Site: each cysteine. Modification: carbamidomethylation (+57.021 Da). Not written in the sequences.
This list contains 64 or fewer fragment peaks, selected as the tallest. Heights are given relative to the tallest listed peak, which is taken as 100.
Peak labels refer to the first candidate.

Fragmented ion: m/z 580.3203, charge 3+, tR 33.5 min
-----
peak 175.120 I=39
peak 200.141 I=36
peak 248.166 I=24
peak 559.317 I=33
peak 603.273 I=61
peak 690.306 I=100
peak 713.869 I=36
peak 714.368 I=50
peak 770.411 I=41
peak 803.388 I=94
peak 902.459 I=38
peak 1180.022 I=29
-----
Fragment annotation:
- 175.12: y1 +R
- 603.27: y5
- 690.31: y6 +S
- 803.39: y7 +I
- 902.46: y8 +V
- 713.87: y14++
- 770.41: y15++ +L
- 200.14: b2 +AK
- 714.37: y14++ isotope
Best match: AKLGPAGNKVISPSEDR
Match confidence: strong, 90%
Lower-ranked matches: none in contention
Mods: none
Elemental formula: C74H127N23O25
Theoretical neutral mass: 1737.9373 Da
Precursor mass error: +1.0 ppm
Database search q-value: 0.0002
Precursor neutral mass: 1737.939 Da
Residues the ladder does not order: A1-K2, G4-K9, P13-D16

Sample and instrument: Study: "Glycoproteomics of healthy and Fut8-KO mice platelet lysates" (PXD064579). The material is from Mus musculus. Recorded for this sample: material: platelet lysate; extract: HILIC glycopeptide enrichment of tryptic peptides. Proteolytic enzyme: trypsin. Spectra were acquired by HCD fragmentation; the instrument was Orbitrap Exploris 480.